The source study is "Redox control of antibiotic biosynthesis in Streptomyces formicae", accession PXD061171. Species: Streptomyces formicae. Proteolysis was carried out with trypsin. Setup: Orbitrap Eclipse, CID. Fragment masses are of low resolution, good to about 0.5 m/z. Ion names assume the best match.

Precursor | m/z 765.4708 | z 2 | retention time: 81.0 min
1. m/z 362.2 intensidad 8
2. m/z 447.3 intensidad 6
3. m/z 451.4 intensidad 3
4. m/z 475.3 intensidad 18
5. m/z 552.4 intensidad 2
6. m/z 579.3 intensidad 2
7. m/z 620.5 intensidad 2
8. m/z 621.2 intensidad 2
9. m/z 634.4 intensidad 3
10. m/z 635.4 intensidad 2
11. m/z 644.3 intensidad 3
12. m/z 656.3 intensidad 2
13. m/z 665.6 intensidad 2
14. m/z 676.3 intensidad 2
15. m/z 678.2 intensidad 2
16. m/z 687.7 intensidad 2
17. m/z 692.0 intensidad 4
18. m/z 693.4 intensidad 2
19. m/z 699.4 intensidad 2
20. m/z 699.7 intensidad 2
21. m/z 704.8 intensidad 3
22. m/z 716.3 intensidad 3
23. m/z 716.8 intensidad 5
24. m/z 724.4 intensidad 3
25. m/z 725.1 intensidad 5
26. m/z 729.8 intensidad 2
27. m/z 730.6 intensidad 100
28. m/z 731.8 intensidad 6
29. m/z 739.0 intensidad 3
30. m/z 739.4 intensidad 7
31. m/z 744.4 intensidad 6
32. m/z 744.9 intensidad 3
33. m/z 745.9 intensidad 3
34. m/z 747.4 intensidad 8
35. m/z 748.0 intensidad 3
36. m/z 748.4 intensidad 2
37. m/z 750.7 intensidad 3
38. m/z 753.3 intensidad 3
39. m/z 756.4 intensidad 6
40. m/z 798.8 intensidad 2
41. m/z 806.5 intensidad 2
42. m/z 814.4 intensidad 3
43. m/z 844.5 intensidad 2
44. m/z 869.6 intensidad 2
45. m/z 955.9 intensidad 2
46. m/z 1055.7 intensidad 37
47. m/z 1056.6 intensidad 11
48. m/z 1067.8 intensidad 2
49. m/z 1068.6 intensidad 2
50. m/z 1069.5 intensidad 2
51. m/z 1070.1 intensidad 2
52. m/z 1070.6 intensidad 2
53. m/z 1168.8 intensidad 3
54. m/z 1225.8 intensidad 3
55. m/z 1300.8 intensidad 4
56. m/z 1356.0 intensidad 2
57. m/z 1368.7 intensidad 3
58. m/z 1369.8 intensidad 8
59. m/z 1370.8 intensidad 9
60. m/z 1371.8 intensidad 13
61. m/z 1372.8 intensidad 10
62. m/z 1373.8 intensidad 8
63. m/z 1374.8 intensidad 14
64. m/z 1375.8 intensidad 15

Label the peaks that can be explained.
ion	m/z
b_1	362.2
a_2	447.3
y_9++	451.4
b_2	475.3
b_5-NH3	699.4
b_5	716.3
y_11	1055.7
y_12	1168.8

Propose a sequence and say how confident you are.
1. [TMTpro]-GLPGSGLGLSIVR - 99%

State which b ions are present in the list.
b1, b2 and b5.

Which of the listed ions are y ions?
y9, y11 and y12.

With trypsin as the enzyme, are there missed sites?
The peptide contains none.